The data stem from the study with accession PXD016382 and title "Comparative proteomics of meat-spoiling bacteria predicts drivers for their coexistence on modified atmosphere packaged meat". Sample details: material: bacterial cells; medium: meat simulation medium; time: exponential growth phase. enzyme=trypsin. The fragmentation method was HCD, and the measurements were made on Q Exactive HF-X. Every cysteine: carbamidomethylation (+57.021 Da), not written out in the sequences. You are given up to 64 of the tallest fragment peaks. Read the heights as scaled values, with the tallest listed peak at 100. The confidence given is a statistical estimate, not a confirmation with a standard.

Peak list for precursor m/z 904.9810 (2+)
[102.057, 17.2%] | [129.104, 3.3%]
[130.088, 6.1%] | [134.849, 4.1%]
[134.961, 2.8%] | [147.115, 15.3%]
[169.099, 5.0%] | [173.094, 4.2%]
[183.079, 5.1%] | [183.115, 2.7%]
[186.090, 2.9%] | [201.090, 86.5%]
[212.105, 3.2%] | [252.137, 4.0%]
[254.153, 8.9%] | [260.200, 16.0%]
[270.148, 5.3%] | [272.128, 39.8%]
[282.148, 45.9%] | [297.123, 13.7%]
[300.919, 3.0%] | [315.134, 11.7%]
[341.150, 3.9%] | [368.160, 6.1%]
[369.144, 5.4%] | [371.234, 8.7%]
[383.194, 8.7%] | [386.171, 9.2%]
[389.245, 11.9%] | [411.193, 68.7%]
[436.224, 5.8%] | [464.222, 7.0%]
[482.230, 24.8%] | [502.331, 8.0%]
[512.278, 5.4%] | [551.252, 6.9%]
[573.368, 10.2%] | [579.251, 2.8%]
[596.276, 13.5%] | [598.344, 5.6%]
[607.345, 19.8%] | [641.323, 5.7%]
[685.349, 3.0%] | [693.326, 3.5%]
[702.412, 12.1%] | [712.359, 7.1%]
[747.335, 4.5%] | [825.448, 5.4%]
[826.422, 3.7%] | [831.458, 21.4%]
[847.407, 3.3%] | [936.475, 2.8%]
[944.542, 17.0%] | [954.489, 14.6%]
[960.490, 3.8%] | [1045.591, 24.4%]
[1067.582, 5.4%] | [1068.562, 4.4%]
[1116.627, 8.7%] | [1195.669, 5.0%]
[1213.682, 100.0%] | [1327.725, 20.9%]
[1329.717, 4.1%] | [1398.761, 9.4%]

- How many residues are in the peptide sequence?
  17 residues.

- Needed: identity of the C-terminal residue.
  K, that is, lysine.

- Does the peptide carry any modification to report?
  Yes, as follows: cyclisation to pyroglutamate on the N-terminus.

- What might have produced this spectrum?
  (-17.03)-QVAEANPATLEEALEIK (firm)

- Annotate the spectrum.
  102.06	imm E
129.10	y1-H2O
130.09	y1-NH3
147.12	y1
169.10	int(PA)
173.09	int(AT)
183.08	int(AE-H2O)
183.12	a2
186.09	int(AN)
201.09	int(AE)
212.11	int(NP)
252.14	int(PAT-H2O)
254.15	a3
260.20	y2
270.15	int(PAT)
272.13	int(AEA)
282.15	b3
297.12	int(EAN-H2O)
315.13	int(EAN)
371.23	y3-H2O
383.19	a4
386.17	int(AEAN)
389.25	y3
411.19	b4
464.22	b5-H2O
482.23	b5
502.33	y4
512.28	int(PATLE)
573.37	y5
579.25	b6-NH3
596.28	b6
598.34	y11-H2O 2+
607.35	y11 2+
641.32	int(PATLEE)
693.33	b7
702.41	y6
747.34	b8-NH3
831.46	y7
847.41	b9-H2O
944.54	y8
960.49	b10-H2O
1045.59	y9
1116.63	y10
1195.67	y11-H2O
1213.68	y11
1327.73	y12
1398.76	y13

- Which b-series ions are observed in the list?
  b3, b4, b5, b6 and b7.

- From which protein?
  Elongation factor Ts (tsf, A0AAW9JZS4, Carnobacterium maltaromaticum), residues 99 to 115.

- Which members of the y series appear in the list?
  y1, y2, y3, y4, y5, y6, y7, y8, y9, y10, y11, y12 and y13.

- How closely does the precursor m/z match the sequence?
  Theoretical m/z = 904.9675, thus error = +15.0 ppm.